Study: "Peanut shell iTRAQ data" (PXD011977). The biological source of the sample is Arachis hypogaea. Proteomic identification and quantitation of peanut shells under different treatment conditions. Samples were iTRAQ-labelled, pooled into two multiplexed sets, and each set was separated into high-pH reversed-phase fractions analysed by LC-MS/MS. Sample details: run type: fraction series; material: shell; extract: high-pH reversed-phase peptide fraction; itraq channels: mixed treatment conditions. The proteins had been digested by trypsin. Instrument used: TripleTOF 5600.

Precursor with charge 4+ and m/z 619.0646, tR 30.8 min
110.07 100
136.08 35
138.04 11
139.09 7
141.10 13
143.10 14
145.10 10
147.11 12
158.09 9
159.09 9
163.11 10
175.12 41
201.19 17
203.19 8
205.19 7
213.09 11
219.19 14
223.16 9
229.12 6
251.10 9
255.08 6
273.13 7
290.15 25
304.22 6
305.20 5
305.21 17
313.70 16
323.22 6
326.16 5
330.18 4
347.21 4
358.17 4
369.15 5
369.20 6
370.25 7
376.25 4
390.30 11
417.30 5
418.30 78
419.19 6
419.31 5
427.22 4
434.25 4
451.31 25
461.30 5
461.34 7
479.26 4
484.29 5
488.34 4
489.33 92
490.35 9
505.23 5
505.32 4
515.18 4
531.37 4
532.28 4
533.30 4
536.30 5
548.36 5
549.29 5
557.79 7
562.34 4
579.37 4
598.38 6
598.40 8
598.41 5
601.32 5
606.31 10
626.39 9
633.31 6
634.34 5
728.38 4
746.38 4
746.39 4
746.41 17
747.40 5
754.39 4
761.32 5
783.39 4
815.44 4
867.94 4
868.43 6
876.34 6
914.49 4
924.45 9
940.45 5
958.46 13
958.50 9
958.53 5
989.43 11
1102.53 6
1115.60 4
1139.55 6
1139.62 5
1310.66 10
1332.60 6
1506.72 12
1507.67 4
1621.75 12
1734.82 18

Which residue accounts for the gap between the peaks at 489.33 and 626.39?
The step is 137.06; histidine (H) has residue mass 137.06 and matches it.

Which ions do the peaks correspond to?
175.12: y1 +R
290.15: y2 +D
419.19: y3 +E
532.28: y4 +I
633.31: y5 +T
746.41: y6 +L
958.50: y8 +PD
557.79: y9(2+) +R
1506.72: y12 +YND
1621.75: y13 +D
1734.82: y14 +L
924.45: y15(2+) +L
418.30: b1 +[iTRAQ8plex]-I
489.33: b2 +A
626.39: b3 +H
313.70: b3(2+)
370.25: b4(2+) +L
484.29: b6(2+) +LD
158.09: y1-17
549.29: y9-17(2+)
606.31: y10-18(2+)
390.30: a1
461.34: a2
598.40: a3
213.09: PD internal
427.22: PDLT internal
479.26: HLLD internal
110.07: H immonium
136.08: Y immonium
305.21: whole tag

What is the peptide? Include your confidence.
1) [iTRAQ8plex]-IAHLLDYNDRPDLTIEDR [very high, 99%]

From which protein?
phosphoenolpyruvate carboxylase (Ahy_A09g041379, A0A445BCL2), residues 231 to 248 (shared; other genes: 3).

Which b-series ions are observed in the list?
b1, b2, b3, b4 and b6.

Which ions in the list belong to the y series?
y1, y2, y3, y4, y5, y6, y8, y9, y12, y13, y14 and y15.

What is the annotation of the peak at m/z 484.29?
The ion at m/z 484.29 is b6(2+), corresponding to the first 6 residues (IAHLLD), charge 2+.